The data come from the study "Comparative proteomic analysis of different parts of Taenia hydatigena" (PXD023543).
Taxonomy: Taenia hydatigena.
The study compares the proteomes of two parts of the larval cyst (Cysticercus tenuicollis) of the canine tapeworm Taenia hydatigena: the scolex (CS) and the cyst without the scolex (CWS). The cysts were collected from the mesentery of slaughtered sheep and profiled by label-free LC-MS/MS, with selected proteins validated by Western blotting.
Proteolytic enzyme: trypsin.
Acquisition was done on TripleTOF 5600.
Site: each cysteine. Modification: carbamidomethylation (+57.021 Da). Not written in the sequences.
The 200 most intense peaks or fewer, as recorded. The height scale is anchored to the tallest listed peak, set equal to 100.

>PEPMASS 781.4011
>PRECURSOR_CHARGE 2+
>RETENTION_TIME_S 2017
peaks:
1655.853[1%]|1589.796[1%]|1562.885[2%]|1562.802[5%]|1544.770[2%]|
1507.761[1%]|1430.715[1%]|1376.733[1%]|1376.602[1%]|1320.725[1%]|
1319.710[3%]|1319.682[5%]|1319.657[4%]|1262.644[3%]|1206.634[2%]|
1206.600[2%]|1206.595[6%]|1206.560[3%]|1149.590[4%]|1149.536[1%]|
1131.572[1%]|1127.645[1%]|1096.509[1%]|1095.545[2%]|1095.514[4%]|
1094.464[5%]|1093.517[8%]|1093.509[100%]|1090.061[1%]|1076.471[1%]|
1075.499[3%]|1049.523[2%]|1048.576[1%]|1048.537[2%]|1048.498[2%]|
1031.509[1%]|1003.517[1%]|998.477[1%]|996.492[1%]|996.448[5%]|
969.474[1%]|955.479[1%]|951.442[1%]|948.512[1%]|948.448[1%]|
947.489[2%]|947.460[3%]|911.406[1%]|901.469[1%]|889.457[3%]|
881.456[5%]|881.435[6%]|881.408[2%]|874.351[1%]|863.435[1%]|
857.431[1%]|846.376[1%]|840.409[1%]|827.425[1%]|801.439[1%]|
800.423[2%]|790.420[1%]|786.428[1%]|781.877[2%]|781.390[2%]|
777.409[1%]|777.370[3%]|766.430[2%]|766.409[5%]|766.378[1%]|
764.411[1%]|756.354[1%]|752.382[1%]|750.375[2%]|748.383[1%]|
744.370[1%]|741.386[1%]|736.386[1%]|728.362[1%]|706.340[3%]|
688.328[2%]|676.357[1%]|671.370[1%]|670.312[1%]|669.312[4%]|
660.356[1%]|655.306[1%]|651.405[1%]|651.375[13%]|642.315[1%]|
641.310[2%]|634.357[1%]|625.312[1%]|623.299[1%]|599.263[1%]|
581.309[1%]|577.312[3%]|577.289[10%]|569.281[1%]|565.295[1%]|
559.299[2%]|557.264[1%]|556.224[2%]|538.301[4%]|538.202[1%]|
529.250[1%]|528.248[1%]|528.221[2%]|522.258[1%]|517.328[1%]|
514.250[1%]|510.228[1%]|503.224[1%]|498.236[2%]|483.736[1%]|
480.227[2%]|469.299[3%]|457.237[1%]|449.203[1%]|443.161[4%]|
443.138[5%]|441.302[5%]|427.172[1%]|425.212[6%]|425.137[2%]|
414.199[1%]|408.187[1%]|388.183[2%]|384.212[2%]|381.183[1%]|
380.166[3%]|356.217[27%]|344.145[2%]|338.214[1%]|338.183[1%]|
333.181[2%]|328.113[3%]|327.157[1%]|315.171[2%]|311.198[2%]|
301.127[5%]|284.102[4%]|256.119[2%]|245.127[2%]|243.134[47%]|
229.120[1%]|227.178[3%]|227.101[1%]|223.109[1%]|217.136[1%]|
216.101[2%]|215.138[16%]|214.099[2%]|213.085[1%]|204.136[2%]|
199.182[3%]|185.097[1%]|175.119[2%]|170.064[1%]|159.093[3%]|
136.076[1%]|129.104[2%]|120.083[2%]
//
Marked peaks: 136.076 immonium Y | 175.119 y1 | 215.138 a2 | 243.134 b2 | 328.113 int. PDD | 338.183 y2 | 344.145 int. DDL | 356.217 b3 | 408.187 y3-NH3 | 425.212 y3 | 443.138 int. PDDD | 469.299 b4 | 538.301 y4 | 556.224 int. PDDDL | 634.357 y5-NH3 | 651.375 y5 | 669.312 int. PDDDLI | 670.312 int. PDDDLI M+1 | 766.409 y6 | 863.435 y7-H2O | 881.435 y7 | 1075.499 y9-H2O | 1093.517 y9 | 1206.600 y10 | 1206.634 b11-H2O | 1319.682 y11 | 1430.715 y12-H2O
Peptide: IELLPDDDLISYR - 0.90
Mods: none | Mass error: -10.2 ppm | Share of listed intensity explained: 34% | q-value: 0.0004 | Precursor neutral mass: 1560.788 Da